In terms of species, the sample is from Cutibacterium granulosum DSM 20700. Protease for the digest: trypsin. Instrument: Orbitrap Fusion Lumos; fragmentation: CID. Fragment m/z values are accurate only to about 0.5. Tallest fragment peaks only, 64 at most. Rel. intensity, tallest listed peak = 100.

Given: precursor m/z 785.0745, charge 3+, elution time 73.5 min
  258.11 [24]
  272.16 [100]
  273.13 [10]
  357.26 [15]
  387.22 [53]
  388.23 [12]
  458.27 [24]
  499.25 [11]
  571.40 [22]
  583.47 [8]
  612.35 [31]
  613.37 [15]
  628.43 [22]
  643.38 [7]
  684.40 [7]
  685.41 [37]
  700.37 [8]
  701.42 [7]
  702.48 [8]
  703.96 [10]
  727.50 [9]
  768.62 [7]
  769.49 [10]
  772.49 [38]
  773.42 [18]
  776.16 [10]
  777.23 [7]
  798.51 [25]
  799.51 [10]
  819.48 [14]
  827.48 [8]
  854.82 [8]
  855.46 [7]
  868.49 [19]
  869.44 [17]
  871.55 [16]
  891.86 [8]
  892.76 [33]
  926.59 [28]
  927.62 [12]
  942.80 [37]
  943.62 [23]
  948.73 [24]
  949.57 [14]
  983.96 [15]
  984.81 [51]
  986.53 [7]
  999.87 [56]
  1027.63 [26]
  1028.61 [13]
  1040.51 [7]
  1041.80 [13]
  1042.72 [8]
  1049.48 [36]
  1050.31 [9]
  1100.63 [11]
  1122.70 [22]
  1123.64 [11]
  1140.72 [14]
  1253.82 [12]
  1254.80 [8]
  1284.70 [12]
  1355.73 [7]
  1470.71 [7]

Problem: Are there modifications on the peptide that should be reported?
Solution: Modifications to report: none.

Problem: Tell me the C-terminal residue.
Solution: Arginine, symbol R.

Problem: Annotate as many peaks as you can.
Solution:
y(2)+: 272.16
y(3)+: 387.22
y(4)+: 458.27
y(5)+: 571.40
y(6)+: 628.43
y(7)+: 685.41
y(8)+: 772.49
y(9)+: 871.55
y(10)+: 986.53
y(11)+: 1100.63
b(5)+: 499.25
b(6)+: 612.35
b(7)+: 727.50
b(8)+: 798.51
b(9)+: 855.46
b(10)+: 926.59
b(11)+: 1027.63
b(12)+: 1140.72
b(13)+: 1253.82
b(14)++: 684.40
b(19)++: 891.86
b(20)++: 948.73
b(21)++: 983.96
b(22)++: 1041.80
y(16)-H2O++: 769.49
b(12)-H2O+: 1122.70
a(9)+: 827.48
y(3)+ isotope: 388.23
b(6)+ isotope: 613.37
y(8)+ isotope: 773.42
b(8)+ isotope: 799.51
b(10)+ isotope: 927.62
b(11)+ isotope: 1028.61
b(12)-H2O+ isotope: 1123.64
b(13)+ isotope: 1254.80

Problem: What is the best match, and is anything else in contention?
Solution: VAQEAIDAGATIINDVSGGLADPR - 0.99

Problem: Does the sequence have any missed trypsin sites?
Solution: None present.

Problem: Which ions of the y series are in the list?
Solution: y2, y3, y4, y5, y6, y7, y8, y9, y10 and y11.